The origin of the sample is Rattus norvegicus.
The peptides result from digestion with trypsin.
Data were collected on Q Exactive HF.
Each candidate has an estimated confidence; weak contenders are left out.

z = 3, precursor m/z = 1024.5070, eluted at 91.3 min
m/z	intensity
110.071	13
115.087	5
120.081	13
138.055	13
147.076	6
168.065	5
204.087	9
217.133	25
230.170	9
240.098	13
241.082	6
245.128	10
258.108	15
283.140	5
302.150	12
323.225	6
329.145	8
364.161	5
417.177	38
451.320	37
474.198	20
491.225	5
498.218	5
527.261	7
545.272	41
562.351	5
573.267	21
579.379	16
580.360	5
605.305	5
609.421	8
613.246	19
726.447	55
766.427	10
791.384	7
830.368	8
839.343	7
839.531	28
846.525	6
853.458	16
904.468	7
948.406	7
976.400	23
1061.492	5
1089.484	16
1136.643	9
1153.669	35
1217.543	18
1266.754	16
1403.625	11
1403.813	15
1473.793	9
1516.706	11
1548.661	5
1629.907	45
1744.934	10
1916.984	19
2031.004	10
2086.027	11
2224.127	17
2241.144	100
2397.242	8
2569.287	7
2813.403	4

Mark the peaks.
immonium H	110.071
immonium F	120.081
b2-18	240.098
b2-17	241.082
b2	258.108
int(PFG)	302.150
int(GDGV)	329.145
int(PEH)	364.161
int(PFGD)	417.177
y1	451.320
int(PFGDG)	474.198
int(PLDGD)	498.218
y2-17	562.351
int(PFGDGV)	573.267
y2	579.379
int(PEHIQ)	605.305
int(PLDGDD)	613.246
y3	726.447
int(PEHIQW)	791.384
b8	830.368
y4	839.531
y6-17	1136.643
y6	1153.669
y7	1266.754
y8	1403.813
y10	1629.907
y11	1744.934
y13	1916.984
y16-18	2224.127

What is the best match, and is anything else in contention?
EQPFGDGVPLDGDDPEHIQWIFQK(+304.21) (0.99)

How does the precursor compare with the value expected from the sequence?
By calculation the m/z is 1024.5072, which means an error of -0.2 ppm.

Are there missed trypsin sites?
Count: 0.

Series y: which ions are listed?
y1, y2, y3, y4, y6, y7, y8, y10, y11 and y13.